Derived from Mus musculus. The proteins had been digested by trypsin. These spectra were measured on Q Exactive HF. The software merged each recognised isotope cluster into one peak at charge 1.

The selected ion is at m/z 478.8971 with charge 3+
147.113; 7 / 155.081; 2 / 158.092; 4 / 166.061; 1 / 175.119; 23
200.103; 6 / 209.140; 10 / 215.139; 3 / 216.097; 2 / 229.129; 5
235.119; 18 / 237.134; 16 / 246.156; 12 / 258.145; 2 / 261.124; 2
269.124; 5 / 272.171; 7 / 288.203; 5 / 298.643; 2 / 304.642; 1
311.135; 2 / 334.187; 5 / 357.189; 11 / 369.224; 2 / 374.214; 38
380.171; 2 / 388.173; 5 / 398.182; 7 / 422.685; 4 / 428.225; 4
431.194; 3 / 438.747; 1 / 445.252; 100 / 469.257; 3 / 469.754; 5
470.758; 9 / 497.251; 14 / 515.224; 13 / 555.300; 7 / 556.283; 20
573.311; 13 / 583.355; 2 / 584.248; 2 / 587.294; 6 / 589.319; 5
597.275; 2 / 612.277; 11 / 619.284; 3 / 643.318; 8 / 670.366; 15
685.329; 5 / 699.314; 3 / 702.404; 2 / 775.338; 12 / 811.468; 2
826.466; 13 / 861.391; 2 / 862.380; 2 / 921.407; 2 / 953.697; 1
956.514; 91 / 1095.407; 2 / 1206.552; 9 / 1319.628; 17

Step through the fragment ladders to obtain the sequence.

With a charge of 3+, the precursor at m/z 478.8971 amounts to 1433.669 Da as a neutral molecule.

Starting from water plus a proton (19.018), the y series reads from the C-terminus:
y1 175.119: +156.101 = R
y2 246.156: +71.037 = A
y3 374.214: +128.058 = Q
y4 445.252: +71.038 = A
y5 573.311: +128.059 = Q
What remains between the final y ion and the whole peptide (MH+)? 861.37 = a gap (residues unknown)

b-ion series, N-terminus onward, starting at 1.007 (a proton):
b2 261.124: +260.117 = a gap (could be L/I + M(+15.99), or P + Y, in either order)
b3 398.182: +137.058 = H
b4 497.251: +99.069 = V
b6 775.338: +278.087 = a gap (could be D + Y, or M + M(+15.99), in either order)
b7 862.380: +87.042 = S

The steps fix (260.117 Da)HV(278.087 Da)SQAQAR, where a mass stands for residues that they leave open.

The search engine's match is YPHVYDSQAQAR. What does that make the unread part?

YP accounts for the 260.117 gap (calc. 260.116).
YD accounts for the 278.087 gap (calc. 278.090).
The whole peptide comes to 1433.669 Da, against 1433.669 measured.

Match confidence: 0.98
Identified fragments: y1 (175.119), y2 (246.156), y3 (374.214), y4 (445.252), y5 (573.311), b2 (261.124), b3 (398.182), b4 (497.251), b6 (775.338), b6^2+ (388.173), b7 (862.380), y1-NH3 (158.092), y2-NH3 (229.129), y3-NH3 (357.189), y4-NH3 (428.225), y5-NH3 (556.283), y6-NH3 (643.318), y8-NH3 (921.407), b3-H2O (380.171), b7-H2O^2+ (422.685), a4 (469.257), internal-QA (200.103), internal-HV-CO (209.140), internal-SQ (216.097), internal-PH (235.119), internal-HV (237.134), internal-PHV (334.187), internal-HVYD (515.224), internal-PHVYD (612.277), internal-PHVYDS (699.314)